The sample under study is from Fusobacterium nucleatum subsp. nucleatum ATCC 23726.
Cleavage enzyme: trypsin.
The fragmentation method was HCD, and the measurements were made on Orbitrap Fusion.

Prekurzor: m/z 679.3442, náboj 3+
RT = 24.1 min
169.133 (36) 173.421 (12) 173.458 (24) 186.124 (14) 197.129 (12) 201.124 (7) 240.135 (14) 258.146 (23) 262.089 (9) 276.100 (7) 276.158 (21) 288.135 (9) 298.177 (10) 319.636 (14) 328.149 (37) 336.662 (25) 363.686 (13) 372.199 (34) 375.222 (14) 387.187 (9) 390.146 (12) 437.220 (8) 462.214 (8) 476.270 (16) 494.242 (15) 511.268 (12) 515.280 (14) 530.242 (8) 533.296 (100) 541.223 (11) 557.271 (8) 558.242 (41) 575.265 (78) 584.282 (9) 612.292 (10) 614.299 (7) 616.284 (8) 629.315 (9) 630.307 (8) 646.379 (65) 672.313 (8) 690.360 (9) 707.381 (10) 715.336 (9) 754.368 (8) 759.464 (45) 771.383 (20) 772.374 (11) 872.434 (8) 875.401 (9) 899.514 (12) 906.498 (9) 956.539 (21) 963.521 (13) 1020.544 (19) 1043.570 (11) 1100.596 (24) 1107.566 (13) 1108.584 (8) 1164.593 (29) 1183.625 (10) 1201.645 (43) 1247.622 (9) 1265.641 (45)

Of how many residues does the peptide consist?
It contains 20 residues.

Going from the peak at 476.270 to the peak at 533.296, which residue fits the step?
Observed difference: 57.026. Matching residue: glycine (G). Residue mass: 57.021.

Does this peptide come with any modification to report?
Yes. On the peptide: oxidation on M3 and oxidation on M13.

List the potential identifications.
GKM[+15.9949]QNPVTGSGGM[+15.9949]LIGTVEK, confident

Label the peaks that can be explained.
169.13,PV-CO internal
186.12,b2
197.13,PV internal
201.12,VT internal
258.15,y2-H2O
276.10,M[+15.9949]Q internal
276.16,y2
288.14,b5(2+)
298.18,PVT internal
328.15,b6-NH3(2+)
336.66,b6(2+)
375.22,y3
387.19,GTVE internal
390.15,M[+15.9949]QN internal
476.27,y4
515.28,y5-H2O
533.30,y5
558.24,b5-NH3
575.27,b5
646.38,y6
672.31,b6
707.38,b7-CH4SO
754.37,b7-NH3
759.46,y7
771.38,b7
772.37,b16-NH3(2+)
872.43,b8
906.50,y8
956.54,y10-CH4SO
963.52,y9
1020.54,y10
1043.57,y11-CH4SO
1100.60,y12-CH4SO
1107.57,y11
1164.59,y12
1201.65,y13-CH4SO
1247.62,y13-H2O
1265.64,y13

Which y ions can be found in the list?
y2, y3, y4, y5, y6, y7, y8, y9, y10, y11, y12 and y13.

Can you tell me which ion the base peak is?
The ion observed at m/z 533.296 is y5. It represents the last 5 residues (GTVEK), charge 1+.

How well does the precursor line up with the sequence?
The m/z should be 679.3432 in theory, so the error is +1.5 ppm.

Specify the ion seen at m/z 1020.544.
m/z 1020.544 represents y10, namely the last 10 residues (GGMLIGTVEK), charge 1+.